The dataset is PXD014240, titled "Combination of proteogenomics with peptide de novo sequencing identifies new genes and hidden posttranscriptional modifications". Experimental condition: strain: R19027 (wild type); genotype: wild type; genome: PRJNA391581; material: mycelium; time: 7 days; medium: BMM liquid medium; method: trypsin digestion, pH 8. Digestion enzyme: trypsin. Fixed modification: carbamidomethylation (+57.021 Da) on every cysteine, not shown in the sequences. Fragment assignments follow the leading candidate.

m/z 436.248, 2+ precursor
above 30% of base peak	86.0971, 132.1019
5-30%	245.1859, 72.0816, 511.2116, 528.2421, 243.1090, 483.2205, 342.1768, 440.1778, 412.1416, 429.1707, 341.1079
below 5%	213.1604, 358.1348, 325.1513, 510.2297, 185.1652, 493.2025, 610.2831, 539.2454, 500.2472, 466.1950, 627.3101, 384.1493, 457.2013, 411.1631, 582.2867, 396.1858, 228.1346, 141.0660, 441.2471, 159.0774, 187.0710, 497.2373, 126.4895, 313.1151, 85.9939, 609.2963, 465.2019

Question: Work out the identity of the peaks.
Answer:
132.1019	y1
245.1859	y2
187.0710	b2
358.1348	b4
429.1707	b5
528.2421	b6
627.3101	b7
341.1079	b4-17
411.1631	b5-18
412.1416	b5-17
510.2297	b6-18
511.2116	b6-17
609.2963	b7-18
610.2831	b7-17
159.0774	a2
500.2472	a6
185.1652	int. VL-28
213.1604	int. VL
228.1346	int. GAV
243.1090	int. NGA
342.1768	int. NGAV
72.0816	imm. V
86.0971	imm. L/I

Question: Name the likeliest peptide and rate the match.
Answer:
- ADNGAVVLL 0.99